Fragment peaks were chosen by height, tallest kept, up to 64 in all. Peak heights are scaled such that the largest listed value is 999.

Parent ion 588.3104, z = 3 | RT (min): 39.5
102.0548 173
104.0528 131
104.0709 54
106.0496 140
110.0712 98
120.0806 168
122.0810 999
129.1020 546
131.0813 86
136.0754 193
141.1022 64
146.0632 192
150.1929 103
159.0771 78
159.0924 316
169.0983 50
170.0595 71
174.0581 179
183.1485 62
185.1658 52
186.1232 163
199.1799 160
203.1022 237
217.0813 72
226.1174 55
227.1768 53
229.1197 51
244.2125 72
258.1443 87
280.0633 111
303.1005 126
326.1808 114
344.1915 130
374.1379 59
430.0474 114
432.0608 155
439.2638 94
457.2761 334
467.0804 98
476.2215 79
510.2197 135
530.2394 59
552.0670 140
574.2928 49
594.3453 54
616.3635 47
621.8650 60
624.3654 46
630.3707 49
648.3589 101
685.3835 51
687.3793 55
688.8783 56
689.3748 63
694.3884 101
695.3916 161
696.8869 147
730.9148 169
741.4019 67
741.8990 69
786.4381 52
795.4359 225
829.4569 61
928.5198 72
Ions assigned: 203.1022 = y2+, 795.4359 = y15++, 146.0632 = a1+, 174.0581 = b1+, 102.0548 = immonium E, 730.9148 = y14++, 120.0806 = immonium F, 695.3916 = y13++, 106.0496 = y1+, 104.0528 = immonium M, 344.1915 = y7++, 303.1005 = b2+, 621.8650 = y12++, 374.1379 = b3+, 786.4381 = y15-H2O++
First choice: [Acetyl]-MEAFLRTGKLGKDAPS
How sure: very high, 99%
Formula: C77H127N21O24S; Precursor mass error: +0.6 ppm; Matched intensity: 27%; Protein match: Replication factor C subunit 2 (LOC103507364, A0A1S4E9F1); Species: Diaphorina citri; Precursor neutral mass: 1761.909 Da

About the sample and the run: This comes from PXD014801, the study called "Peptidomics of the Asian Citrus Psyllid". Species of origin: Diaphorina citri. Sample preparation did not include digestion with a protease. Source instrument: Orbitrap Fusion Lumos.